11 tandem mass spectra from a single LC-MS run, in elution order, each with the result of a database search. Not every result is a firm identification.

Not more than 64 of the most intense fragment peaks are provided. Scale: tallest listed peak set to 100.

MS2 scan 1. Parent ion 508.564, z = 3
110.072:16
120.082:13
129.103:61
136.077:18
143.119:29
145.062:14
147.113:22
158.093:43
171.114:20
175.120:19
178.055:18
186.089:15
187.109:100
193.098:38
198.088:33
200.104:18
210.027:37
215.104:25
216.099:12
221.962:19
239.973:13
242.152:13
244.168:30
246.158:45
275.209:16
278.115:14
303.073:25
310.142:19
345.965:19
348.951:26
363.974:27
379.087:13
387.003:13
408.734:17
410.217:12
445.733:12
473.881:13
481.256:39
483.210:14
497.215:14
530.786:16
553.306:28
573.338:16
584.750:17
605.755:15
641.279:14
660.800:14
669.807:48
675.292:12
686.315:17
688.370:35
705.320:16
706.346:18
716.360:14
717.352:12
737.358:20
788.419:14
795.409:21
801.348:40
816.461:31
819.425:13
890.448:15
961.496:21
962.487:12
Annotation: 147.11 is y1 +K | 584.75 is y11(2+) | 641.28 is y12(2+) +I | 669.81 is y13(2+) +G | 705.32 is y14(2+) +A | 186.09 is b2 +NA | 129.10 is y1-18 | 660.80 is y13-18(2+) | 158.09 is a2 | 110.07 is immonium H
Candidates, best first:
#1 NAGITVDQSHAGTSK + a calcium ion in place of two protons (+37.947 Da) (site open): tentative

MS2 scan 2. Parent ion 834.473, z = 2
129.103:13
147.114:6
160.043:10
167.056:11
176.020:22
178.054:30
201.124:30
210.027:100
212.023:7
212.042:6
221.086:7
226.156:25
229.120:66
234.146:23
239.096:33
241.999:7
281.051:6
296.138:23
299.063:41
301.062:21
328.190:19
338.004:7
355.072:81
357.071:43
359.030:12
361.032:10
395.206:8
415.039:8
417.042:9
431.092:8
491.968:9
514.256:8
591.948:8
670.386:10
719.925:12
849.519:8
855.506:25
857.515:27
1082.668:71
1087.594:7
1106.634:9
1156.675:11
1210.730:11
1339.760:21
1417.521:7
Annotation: 147.11 is y1 +K | 234.15 is y2 +S | 857.52 is y8 | 1082.67 is y10 +PK | 1210.73 is y12 +GA | 1339.76 is y13 +E | 670.39 is y13(2+) | 719.93 is y14(2+) +V | 229.12 is b2 +DL | 328.19 is b3 +V | 514.26 is b5 +EG | 129.10 is y1-18 | 201.12 is a2
Candidates, best first:
#1 DLVEGAPKPIKEGVSK selected as M+1: confident

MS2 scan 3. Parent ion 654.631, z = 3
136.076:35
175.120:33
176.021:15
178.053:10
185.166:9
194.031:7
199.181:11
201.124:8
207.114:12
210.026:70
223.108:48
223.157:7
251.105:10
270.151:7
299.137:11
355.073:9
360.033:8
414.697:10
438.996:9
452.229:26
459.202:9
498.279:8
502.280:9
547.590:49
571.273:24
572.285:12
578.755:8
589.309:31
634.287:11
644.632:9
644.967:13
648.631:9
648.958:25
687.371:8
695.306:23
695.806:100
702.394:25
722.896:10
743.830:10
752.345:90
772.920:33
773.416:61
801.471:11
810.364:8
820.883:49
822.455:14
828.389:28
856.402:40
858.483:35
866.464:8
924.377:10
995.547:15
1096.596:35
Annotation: 175.12 is y1 +R | 452.23 is y3 +NY | 695.31 is y6 +AGD | 578.76 is y11(2+) | 695.81 is y13(2+) +FS | 752.35 is y14(2+) +L | 820.88 is y15(2+) +H | 547.59 is y15(3+) | 856.40 is y16(2+) +A | 251.11 is b2 +SY | 459.20 is b4 +AH | 572.29 is b5 +L | 634.29 is b12(2+) | 743.83 is y14-17(2+) | 223.11 is a2 | 648.63 is p-18(3+) | 648.96 is p-17(3+) | 136.08 is immonium Y
Candidates, best first:
#1 SYAHLFSPLGGDAGDNYR, carrying a sodium ion in place of a proton (+21.982 Da) at an undetermined site: tentative

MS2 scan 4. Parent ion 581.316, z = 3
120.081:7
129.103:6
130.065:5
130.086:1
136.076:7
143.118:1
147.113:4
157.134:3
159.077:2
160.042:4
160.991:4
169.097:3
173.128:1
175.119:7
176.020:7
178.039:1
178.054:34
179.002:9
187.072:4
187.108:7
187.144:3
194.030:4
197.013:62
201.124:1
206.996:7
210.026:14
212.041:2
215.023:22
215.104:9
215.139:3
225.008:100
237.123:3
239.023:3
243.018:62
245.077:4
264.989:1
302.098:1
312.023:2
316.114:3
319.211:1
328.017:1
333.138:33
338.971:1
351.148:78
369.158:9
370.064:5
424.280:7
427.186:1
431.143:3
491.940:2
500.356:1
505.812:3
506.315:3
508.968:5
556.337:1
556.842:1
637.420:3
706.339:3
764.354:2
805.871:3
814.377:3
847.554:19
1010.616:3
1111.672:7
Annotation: 175.12 is y1 +R | 500.36 is y4 +VIL | 637.42 is y5 +H | 319.21 is y5(2+) | 847.55 is y7 +PL | 424.28 is y7(2+) | 1010.62 is y8 +Y | 505.81 is y8(2+) | 1111.67 is y9 +T | 556.34 is y9(2+) | 215.10 is b2 +VD | 187.11 is a2 | 136.08 is immonium Y | 506.32 is y8(2+) isotope | 556.84 is y9(2+) isotope
Candidates, best first:
#1 VDADEVTYPLHVILR selected as M+2: fairly confident

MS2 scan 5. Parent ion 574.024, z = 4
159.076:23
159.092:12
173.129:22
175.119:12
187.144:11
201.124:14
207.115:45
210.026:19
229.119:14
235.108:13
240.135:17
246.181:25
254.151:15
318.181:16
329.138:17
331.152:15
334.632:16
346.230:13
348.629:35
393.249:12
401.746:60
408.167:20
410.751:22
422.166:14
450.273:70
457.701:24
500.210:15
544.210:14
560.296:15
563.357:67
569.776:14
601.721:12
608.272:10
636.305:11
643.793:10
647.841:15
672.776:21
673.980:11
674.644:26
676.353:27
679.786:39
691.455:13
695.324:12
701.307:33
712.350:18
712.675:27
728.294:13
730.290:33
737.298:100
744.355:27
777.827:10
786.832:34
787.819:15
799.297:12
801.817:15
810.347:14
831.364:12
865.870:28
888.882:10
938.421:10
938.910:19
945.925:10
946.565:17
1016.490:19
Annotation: 246.18 is y2 +VK | 393.25 is y3 +F | 450.27 is y4 +G | 563.36 is y5 +L | 691.46 is y6 +K | 346.23 is y6(2+) | 410.75 is y7(2+) +E | 647.84 is y11(2+) | 676.35 is y12(2+) +G | 636.31 is y17(3+) | 674.64 is y18(3+) +D | 712.35 is y19(3+) +I | 159.08 is b2 +GT | 865.87 is b16(2+) | 401.75 is y7-18(2+) | 254.15 is b3-18 | 569.78 is p-17(4+) | 318.18 is int(LGF)
Candidates, best first:
#1 GTIDAAEFVGPFDDEKLGFVK plus a calcium ion in place of two protons (+37.947 Da), site not determined: fairly confident

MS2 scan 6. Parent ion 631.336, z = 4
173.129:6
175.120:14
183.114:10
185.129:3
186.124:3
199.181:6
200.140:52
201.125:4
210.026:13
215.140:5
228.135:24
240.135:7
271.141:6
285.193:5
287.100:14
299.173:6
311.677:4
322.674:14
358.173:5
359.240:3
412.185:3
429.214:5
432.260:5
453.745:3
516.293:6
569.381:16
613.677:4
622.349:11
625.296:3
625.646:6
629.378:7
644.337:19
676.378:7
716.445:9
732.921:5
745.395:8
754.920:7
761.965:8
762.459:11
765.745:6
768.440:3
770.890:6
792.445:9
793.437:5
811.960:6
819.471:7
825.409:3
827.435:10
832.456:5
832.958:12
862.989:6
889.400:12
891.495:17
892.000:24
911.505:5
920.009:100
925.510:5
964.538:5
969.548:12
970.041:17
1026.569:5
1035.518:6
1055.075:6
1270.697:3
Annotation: 175.12 is y1 +R | 359.24 is y3 +IA | 569.38 is y5 +PL | 285.19 is y5(2+) | 716.45 is y6 +F | 761.97 is y13(2+) | 819.47 is y14(2+) +D | 862.99 is y15(2+) +S | 891.50 is y16(2+) +G | 920.01 is y17(2+) +G | 613.68 is y17(3+) | 969.55 is y18(2+) +V | 1026.57 is y19(2+) +N | 1055.08 is y20(2+) +G | 765.75 is y22(3+) +AN(+0.98) | 228.14 is b2 +NL | 299.17 is b3 +A | 911.51 is y17-17(2+) | 200.14 is a2 | 185.13 is int(LA) | 271.14 is int(GNV) | 287.10 is int(N(+0.98)GN) | 762.46 is y13(2+) isotope | 892.00 is y16(2+) isotope | 970.04 is y18(2+) isotope
Candidates, best first:
#1 NLAN(+0.98)GNVGGSDFVRPGHIFPLIAR: fairly confident

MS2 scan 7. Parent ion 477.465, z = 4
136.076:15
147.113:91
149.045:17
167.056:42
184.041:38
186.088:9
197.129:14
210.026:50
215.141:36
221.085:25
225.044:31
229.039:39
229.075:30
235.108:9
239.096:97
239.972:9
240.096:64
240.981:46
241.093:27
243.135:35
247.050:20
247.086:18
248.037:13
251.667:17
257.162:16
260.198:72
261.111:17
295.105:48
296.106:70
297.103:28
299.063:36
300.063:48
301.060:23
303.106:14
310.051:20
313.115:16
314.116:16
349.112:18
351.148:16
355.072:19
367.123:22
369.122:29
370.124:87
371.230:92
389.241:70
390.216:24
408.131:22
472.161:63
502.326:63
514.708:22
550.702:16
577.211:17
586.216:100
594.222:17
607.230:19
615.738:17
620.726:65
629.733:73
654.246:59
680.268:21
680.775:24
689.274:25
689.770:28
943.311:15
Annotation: 147.11 is y1 +K | 260.20 is y2 +L | 389.24 is y3 +E | 502.33 is y4 +I | 251.67 is y4(2+) | 186.09 is b3 +AGG | 943.31 is b9 | 371.23 is y3-18
Candidates, best first:
#1 AGGVFDDDQIDSFIELK and a calcium ion in place of two protons (+37.947 Da), position not fixed by the fragments: tentative

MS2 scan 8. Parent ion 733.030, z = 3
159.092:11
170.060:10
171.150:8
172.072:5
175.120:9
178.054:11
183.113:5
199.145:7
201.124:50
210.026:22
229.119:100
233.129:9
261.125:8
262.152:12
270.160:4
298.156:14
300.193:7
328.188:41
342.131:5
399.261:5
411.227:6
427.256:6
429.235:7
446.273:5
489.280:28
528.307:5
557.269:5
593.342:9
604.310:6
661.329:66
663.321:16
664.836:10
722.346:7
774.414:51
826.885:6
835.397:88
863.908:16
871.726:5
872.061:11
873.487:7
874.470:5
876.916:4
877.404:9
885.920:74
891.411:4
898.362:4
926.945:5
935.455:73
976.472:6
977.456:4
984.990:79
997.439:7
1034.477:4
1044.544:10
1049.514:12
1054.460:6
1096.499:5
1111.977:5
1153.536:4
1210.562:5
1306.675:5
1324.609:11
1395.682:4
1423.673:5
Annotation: 175.12 is y1 +R | 262.15 is y2 +S | 489.28 is y4 +LN | 604.31 is y5 +D | 661.33 is y6 +G | 774.41 is y7 +I | 873.49 is y8 +V | 1044.54 is y10 +GN | 1306.68 is y12 +YV | 722.35 is y13(2+) +D(+21.98) | 835.40 is y15(2+) +PE | 885.92 is y16(2+) +T | 935.46 is y17(2+) +V | 984.99 is y18(2+) +V | 1049.51 is y19(2+) +E | 229.12 is b2 +VE | 328.19 is b3 +V | 427.26 is b4 +V | 528.31 is b5 +T | 891.41 is b8 +PED(+21.98) | 1153.54 is b10 +YV | 1210.56 is b11 +G | 1324.61 is b12 +N | 1423.67 is b13 +V | 826.89 is y15-17(2+) | 876.92 is y16-18(2+) | 877.40 is y16-17(2+) | 926.95 is y17-17(2+) | 976.47 is y18-17(2+) | 201.12 is a2 | 300.19 is a3 | 399.26 is a4 | 1395.68 is a13 | 171.15 is int(VV-28) | 172.07 is int(GN) | 199.15 is int(VV) | 429.24 is int(EVVT)
Candidates, best first:
#1 VEVVTPEDYVGNVIGDLNSR, carrying a sodium ion in place of a proton (+21.982 Da) at an undetermined site: fairly confident

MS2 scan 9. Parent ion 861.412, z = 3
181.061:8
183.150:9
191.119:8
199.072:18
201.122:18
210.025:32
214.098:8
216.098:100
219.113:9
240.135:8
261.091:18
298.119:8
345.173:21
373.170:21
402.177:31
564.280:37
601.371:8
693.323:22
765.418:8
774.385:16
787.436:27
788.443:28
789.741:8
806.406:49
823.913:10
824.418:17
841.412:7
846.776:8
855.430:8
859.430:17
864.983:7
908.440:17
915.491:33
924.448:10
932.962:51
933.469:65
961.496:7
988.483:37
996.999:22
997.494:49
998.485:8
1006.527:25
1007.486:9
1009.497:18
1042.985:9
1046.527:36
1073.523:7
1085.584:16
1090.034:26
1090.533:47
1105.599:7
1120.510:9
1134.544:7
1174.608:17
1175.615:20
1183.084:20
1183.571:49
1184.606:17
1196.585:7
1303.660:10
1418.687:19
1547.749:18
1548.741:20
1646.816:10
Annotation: 601.37 is y5 | 787.44 is y7 +GE | 915.49 is y8 +Q | 1046.53 is y9 +M | 1174.61 is y10 +K | 1303.66 is y11 +E | 1418.69 is y12 +D | 1547.75 is y13 +E | 774.39 is y13(2+) | 1646.82 is y14 +V | 823.91 is y14(2+) | 859.43 is y15(2+) +A | 932.96 is y16(2+) +F | 997.00 is y17(2+) +Q | 1090.03 is y18(2+) +W | 1183.08 is y19(2+) +W | 216.10 is b2 +SQ | 402.18 is b3 +W | 924.45 is y16-17(2+) | 988.48 is y17-17(2+) | 199.07 is b2-17 | 191.12 is int(FA-28) | 219.11 is int(FA) | 345.17 is int(WW-28) | 373.17 is int(WW) | 788.44 is y7 isotope | 824.42 is y14(2+) isotope | 933.47 is y16(2+) isotope | 997.49 is y17(2+) isotope | 1090.53 is y18(2+) isotope | 1175.62 is y10 isotope | 1548.74 is y13 isotope
Candidates, best first:
#1 SQWWQFAVEDEKMQGELEALR selected as M+2: fairly confident

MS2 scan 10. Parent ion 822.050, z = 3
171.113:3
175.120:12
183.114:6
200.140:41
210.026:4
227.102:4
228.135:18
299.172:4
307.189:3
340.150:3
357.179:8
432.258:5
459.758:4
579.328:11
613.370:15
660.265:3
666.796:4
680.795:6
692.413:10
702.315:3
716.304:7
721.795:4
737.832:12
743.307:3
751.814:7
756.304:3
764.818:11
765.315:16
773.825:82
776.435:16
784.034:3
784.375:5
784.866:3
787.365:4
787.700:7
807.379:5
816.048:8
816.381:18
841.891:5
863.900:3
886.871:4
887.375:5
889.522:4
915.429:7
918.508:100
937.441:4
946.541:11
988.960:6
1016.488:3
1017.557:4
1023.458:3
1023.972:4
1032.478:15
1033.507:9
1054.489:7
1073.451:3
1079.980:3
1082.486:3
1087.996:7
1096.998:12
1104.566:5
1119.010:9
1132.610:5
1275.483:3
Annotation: 175.12 is y1 +R | 432.26 is y4 +GSI | 579.33 is y5 +F | 692.41 is y6 +I | 918.51 is y8 +PE | 459.76 is y8(2+) | 1104.57 is y10 +AD | 784.87 is y14(2+) | 863.90 is y16(2+) +GT | 937.44 is y17(2+) +F | 1054.49 is y19(2+) +SF | 1119.01 is y20(2+) +E | 784.03 is y21(3+) +L | 228.14 is b2 +NL | 357.18 is b3 +E | 340.15 is b3-17 | 200.14 is a2 | 816.05 is p-18(3+) | 816.38 is p-17(3+) | 227.10 is int(PE) | 784.38 is y21(3+) isotope
Candidates, best first:
#1 NLESFFGTPLSEADPEIFGSIR, carrying a calcium ion in place of two protons (+37.947 Da) at an undetermined site: fairly confident

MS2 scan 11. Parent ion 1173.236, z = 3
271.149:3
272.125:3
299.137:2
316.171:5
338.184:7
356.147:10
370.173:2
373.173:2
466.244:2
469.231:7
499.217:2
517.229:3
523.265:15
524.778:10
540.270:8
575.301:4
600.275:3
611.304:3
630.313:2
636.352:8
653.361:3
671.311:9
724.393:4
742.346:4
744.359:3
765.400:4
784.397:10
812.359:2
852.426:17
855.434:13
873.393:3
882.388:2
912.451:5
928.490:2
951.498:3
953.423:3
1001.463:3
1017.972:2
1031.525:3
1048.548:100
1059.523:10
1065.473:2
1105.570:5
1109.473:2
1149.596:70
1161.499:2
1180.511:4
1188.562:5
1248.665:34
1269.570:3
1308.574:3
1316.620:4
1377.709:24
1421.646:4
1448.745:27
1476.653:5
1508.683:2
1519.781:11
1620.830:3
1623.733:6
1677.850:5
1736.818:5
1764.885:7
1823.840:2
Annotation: 338.18 is y2 +YR | 466.24 is y3 +Q | 523.27 is y4 +G | 636.35 is y5 +I | 765.40 is y6 +E | 852.43 is y7 +S | 951.50 is y8 +V | 1048.55 is y9 +P | 524.78 is y9(2+) | 1149.60 is y10 +T | 575.30 is y10(2+) | 1248.67 is y11 +V | 1377.71 is y12 +E | 1448.75 is y13 +A | 1519.78 is y14 +A | 1620.83 is y15 +T | 1677.85 is y16 +G | 1764.89 is y17 +S | 1031.53 is y9-17 | 272.13 is int(AAE) | 356.15 is int(PEE) | 373.17 is int(TAAE) | 469.23 is int(PEEL) | 540.27 is int(PEELA)
Candidates, best first:
#1 AIM(+15.99)PEELAGFEQC(+57.02)FLSGTAAEVTPVSEIGQYR selected as M+1: tentative
#2 AIMP(+15.99)EELAGFEQC(+57.02)FLSGTAAEVTPVSEIGQYR selected as M+1: tentative

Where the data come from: Digestion enzyme: trypsin. Instrument | Q Exactive.